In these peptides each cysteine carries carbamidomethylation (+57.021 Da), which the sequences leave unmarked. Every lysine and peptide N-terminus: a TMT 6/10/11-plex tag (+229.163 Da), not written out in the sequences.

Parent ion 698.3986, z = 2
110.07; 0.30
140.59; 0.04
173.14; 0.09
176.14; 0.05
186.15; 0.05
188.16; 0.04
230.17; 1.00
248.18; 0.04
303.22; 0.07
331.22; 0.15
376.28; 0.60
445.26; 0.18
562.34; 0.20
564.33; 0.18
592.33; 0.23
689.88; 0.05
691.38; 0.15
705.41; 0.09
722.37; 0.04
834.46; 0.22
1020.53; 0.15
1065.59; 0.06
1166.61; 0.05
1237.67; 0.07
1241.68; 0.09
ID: TNFIEADK (prob. 99%)
Mods: only the fixed ones; Formula: C57[13C]8H104N12[15N]2O19; Intensity explained: 79%; Cleavages seen: 6 of 7; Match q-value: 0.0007; Order taken from the database: A6-D7
Labelled peaks:
110.07; 0.30 unknown
140.59; 0.04 unknown
173.14; 0.09 unknown
176.14; 0.05 unknown
186.15; 0.05 unknown
188.16; 0.04 unknown
230.17; 1.00 cleaved tag
248.18; 0.04 unknown
303.22; 0.07 a1
331.22; 0.15 b1
376.28; 0.60 y1
445.26; 0.18 b2
562.34; 0.20 y3
564.33; 0.18 a3
592.33; 0.23 b3
689.88; 0.05 prec-17^2
691.38; 0.15 y4
705.41; 0.09 b4
722.37; 0.04 unknown
834.46; 0.22 b5
1020.53; 0.15 b7
1065.59; 0.06 y7
1166.61; 0.05 unknown
1237.67; 0.07 unknown
1241.68; 0.09 unknown

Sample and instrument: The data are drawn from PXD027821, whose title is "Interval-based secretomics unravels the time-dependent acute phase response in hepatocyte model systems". Sample: Homo sapiens. Sample conditions: material: secretome (cell culture supernatant). enzyme=trypsin. Note that the instrument was Q Exactive.